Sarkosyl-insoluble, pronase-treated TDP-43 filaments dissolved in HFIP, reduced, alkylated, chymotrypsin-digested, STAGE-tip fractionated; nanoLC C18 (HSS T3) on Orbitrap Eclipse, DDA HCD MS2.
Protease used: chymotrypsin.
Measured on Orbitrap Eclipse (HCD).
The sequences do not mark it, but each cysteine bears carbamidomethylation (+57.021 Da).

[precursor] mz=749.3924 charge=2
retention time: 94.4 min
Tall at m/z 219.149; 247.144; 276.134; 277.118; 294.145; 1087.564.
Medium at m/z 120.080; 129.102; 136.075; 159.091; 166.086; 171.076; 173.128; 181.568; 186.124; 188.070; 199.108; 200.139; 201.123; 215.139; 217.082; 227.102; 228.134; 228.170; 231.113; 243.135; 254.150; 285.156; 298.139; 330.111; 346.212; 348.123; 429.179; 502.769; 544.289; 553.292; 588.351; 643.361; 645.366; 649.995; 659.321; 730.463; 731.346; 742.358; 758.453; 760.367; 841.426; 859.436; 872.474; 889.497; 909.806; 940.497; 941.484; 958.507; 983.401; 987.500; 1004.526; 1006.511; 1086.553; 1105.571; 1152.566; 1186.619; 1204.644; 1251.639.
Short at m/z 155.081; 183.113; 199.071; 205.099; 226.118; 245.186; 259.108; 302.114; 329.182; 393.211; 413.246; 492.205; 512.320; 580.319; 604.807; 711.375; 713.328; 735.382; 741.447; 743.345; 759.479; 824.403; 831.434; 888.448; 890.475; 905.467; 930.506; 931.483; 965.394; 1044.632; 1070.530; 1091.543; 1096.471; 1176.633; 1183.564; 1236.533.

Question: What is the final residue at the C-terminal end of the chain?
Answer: Phenylalanine, symbol F.

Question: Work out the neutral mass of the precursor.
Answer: Take the m/z, subtract 1.00728, multiply what remains by 2, and you get 1496.770 Da.

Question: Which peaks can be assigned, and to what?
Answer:
y1 +F	166.086
y2 +Q	294.145
y3 +V	393.211
y10	1152.566
y11 +V	1251.639
b2 +VF	247.144
b3 +V	346.212
b5 +KN	588.351
b6 +G	645.366
b7 +I	758.453
b8 +M	889.497
b9 +D	1004.526
b9^2	502.769
b10 +T	1105.571
b10^2	553.292
b11 +V	1204.644
y2-18	276.134
y2-17	277.118
b8-17	872.474
b9-17	987.500
b10-18	1087.564
b10-18^2	544.289
b11-18	1186.619
a2	219.149
a7	730.463
internal-TV-28	173.128
internal-TV-18	183.113
internal-DT-18	199.071
internal-VQ-28	200.139
internal-TV	201.123
internal-DT	217.082
internal-VQ	228.134
internal-VK	228.170
internal-NGI	285.156
internal-TVQ	329.182
internal-MDT-18	330.111
internal-MDT	348.123
F immonium	120.080

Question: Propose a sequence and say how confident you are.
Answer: VFVKNGIMDTVQF (confidence 99%)

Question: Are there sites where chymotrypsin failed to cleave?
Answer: Yes: after F2 (1 in all).

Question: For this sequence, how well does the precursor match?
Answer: Compared with the calculated m/z (749.3921), the error amounts to +0.3 ppm.

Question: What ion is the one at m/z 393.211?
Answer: The signal at m/z 393.211 corresponds to y3, namely the last 3 residues (VQF), charge 1+.